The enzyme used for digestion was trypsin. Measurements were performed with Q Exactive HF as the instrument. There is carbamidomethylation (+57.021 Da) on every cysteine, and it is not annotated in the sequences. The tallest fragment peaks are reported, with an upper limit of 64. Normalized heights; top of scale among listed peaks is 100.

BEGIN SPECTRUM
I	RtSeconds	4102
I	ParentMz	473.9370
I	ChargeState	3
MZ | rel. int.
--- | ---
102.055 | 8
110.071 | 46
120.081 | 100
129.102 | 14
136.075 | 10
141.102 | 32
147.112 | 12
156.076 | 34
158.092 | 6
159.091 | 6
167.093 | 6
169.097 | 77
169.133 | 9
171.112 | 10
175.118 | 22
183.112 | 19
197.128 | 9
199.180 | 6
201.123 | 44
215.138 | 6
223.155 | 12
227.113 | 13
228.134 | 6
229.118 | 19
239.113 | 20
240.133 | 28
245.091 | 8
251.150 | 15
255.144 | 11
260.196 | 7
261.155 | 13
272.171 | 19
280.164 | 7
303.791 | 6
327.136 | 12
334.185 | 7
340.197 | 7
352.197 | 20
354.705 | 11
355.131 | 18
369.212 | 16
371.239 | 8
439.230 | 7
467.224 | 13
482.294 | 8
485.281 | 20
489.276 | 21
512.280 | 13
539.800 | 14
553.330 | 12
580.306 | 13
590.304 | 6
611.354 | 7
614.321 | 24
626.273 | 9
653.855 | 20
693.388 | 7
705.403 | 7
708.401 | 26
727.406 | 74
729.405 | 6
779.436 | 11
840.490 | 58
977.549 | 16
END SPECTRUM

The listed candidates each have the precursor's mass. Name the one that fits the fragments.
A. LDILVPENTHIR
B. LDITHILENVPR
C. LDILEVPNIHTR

Which one? B, LDITHILENVPR. The counts of b and y ions that match are 4 for A, 14 for B and 5 for C.

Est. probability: 0.99
What each peak is: {"y1": 175.118, "y2": 272.171, "y3": 371.239, "y4": 485.281, "y5": 614.321, "y6": 727.406, "y7": 840.490, "y8": 977.549, "y8++": 489.276, "y9++": 539.800, "y11++": 653.855, "b2": 229.118, "b5": 580.306, "b6": 693.388, "y1-NH3": 158.092, "y2-NH3": 255.144, "a2": 201.123, "ITH-H2O internal": 334.185, "ITH internal": 352.197, "DITH internal": 467.224, "E immonium": 102.055, "H immonium": 110.071}